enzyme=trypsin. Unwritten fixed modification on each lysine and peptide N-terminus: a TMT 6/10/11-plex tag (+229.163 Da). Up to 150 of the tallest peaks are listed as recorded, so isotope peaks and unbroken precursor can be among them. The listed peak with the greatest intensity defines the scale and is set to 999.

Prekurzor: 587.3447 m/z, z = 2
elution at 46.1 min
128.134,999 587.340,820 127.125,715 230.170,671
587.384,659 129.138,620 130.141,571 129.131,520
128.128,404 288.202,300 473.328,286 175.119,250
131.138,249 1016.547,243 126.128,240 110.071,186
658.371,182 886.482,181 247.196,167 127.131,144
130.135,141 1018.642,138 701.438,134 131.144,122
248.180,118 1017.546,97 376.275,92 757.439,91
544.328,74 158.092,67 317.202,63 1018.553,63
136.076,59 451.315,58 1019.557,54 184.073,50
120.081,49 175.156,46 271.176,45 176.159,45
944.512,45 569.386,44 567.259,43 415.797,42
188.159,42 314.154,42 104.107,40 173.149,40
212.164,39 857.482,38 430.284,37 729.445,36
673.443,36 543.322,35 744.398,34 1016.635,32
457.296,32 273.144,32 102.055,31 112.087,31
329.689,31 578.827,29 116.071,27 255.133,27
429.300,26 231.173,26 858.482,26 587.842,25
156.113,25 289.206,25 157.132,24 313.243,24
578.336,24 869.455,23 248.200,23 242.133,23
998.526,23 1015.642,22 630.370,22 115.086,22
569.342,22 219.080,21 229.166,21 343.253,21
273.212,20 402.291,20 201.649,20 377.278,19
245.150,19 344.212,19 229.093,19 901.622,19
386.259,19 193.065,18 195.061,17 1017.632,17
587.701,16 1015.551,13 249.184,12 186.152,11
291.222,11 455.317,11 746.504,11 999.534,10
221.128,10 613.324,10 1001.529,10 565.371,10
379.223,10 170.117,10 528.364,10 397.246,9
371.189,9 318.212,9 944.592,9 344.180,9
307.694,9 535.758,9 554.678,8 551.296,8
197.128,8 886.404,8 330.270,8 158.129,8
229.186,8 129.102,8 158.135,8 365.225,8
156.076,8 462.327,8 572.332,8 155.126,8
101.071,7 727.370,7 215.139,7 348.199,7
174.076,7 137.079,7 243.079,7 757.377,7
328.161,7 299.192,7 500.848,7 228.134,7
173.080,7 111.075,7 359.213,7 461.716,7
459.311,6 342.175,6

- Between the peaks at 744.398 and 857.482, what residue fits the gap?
  Gap of 113.084 observed, consistent with residue mass 113.084 for leucine or isoleucine (L/I).

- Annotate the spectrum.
  y1 = 175.119 | y2 = 288.202 | y6 = 744.398 | y7 = 857.482 | b1 = 317.202 | b2 = 430.284 | b3 = 544.328 | b4 = 658.371 | b5 = 757.439 | b6 = 886.482 | y1-17 = 158.092 | y2-17 = 271.176 | y5-17 = 613.324 | y6-17 = 727.370 | b6-17 = 869.455 | a2 = 402.291 | a5 = 729.445 | a6 = 858.482 | precursor-18^2 = 578.336 | precursor-17^2 = 578.827 | precursor^2 = 587.340 | internal NNV = 328.161 | internal INN = 342.175 | imm. E = 102.055 | imm. R-17 = 112.087 | cleaved tag = 230.170 | tag reporter = 126.128 | tag reporter = 127.125 | tag reporter = 127.131 | tag reporter = 128.128 | tag reporter = 128.134 | tag reporter = 129.131 | tag reporter = 129.138 | tag reporter = 130.135 | tag reporter = 130.141 | tag reporter = 131.138 | tag reporter = 131.144 | cleaved tag 13C = 231.173 | y2 13C = 289.206 | precursor^2 13C = 587.842

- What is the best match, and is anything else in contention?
  SINNVELR (prob. 98%)

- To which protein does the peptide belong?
  Cation transporting ATPase, putative (PF3D7_0727800, Q8IBH9), residues 94 to 101.

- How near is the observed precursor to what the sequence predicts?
  From the calculated m/z, 587.3431, an error of +2.7 ppm follows.

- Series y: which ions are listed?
  y1, y2, y6 and y7.